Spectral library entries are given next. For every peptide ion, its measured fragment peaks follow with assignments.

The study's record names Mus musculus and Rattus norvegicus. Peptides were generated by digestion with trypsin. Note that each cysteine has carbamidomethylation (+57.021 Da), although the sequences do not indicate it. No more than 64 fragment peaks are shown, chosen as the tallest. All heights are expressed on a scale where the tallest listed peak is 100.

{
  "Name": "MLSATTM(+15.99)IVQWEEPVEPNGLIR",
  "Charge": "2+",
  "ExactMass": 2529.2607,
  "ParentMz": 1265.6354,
  "peaks": [[138.055, 5], [175.119, 14, "y(1)"], [204.086, 5], [217.137, 9, "a(2)"], [242.114, 4], [245.131, 6, "b(2)"], [249.090, 6, "int TM(+15.99)"], [261.126, 4, "int M(+15.99)I"], [288.204, 8, "y(2)"], [314.153, 5, "b(3)-H2O"], [332.164, 3, "b(3)"], [350.138, 5, "int TTM(+15.99)"], [360.195, 3, "int M(+15.99)IV"], [362.173, 8, "int TM(+15.99)I"], [382.208, 4, "int PNGL"], [458.311, 9, "y(4)"], [461.242, 5, "int TM(+15.99)IV"], [463.220, 5, "int TTM(+15.99)I"], [472.186, 4], [486.237, 5, "b(5)-H2O"], [490.192, 8], [508.205, 3], [562.289, 3], [569.272, 6], [587.286, 5, "b(6)-H2O"], [603.286, 8], [605.293, 5, "b(6)"], [621.288, 5], [652.374, 5, "y(6)-NH3"], [669.403, 100, "y(6)"], [688.328, 4, "b(7)-CH4SO"], [702.352, 6], [716.306, 8], [720.355, 4], [734.318, 14, "b(7)-H2O"], [752.329, 12, "b(7)"], [798.446, 22, "y(7)"], [801.412, 5, "b(8)-CH4SO"], [829.392, 4], [837.416, 4, "a(8)"], [847.407, 9, "b(8)-H2O"], [865.419, 9, "b(8)"], [897.511, 4, "y(8)"], [900.471, 4], [946.469, 5, "b(9)-H2O"], [964.471, 5, "b(9)"], [977.540, 4, "y(9)-NH3"], [994.567, 98, "y(9)"], [1092.545, 4, "b(10)"], [1105.607, 5, "y(10)-H2O"], [1106.596, 4, "y(10)-NH3"], [1123.609, 33, "y(10)"], [1234.146, 6], [1234.623, 7], [1252.655, 27, "y(11)"], [1438.727, 26, "y(12)"], [1439.732, 29, "y(12) isotope"], [1440.758, 6], [1548.781, 4, "y(13)-H2O"], [1549.774, 11, "y(13)-NH3"], [1566.784, 16, "y(13)"], [1665.855, 9, "y(14)"], [1666.861, 14, "y(14) isotope"], [1779.932, 4]]
}
Confidence in the match: very high

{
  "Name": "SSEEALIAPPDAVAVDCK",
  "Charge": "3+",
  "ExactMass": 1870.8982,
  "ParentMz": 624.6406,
  "peaks": [[100.725, 12], [102.055, 17, "imm(E)"], [129.102, 28, "y(1)-H2O"], [136.076, 28], [141.102, 14], [147.065, 14], [147.113, 16, "y(1)"], [166.907, 14], [175.120, 22], [187.143, 24], [189.763, 13], [215.139, 23], [265.197, 12], [290.118, 18, "y(2)-NH3"], [302.764, 25], [307.143, 62, "y(2)"], [394.204, 14], [422.172, 26, "y(3)"], [430.353, 14], [504.194, 29, "b(5)"], [536.260, 100, "y(10)++"], [553.310, 16], [592.274, 47, "y(5)"], [617.276, 34, "b(6)"], [762.367, 26], [765.376, 25], [829.943, 17], [974.471, 73, "y(9)"], [975.461, 32], [1071.513, 27, "y(10)"]]
}
Confidence in the match: very high